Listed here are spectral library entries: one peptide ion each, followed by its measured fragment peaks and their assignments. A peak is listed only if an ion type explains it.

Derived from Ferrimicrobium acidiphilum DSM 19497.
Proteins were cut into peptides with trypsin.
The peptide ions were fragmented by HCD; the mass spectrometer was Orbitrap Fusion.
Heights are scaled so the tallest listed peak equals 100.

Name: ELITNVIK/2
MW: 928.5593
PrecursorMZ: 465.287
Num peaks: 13
130.086 7 y1-NH3
147.112 17 y1
215.138 46 a2
225.123 9 b2-H2O
243.133 12 b2
260.196 20 y2
315.166 21 TNV internal
329.182 8 ITN internal
428.250 19 ITNV internal
473.311 21 y4
574.356 100 y5
652.369 7 b6-H2O
687.440 51 y6
Match probability: 99%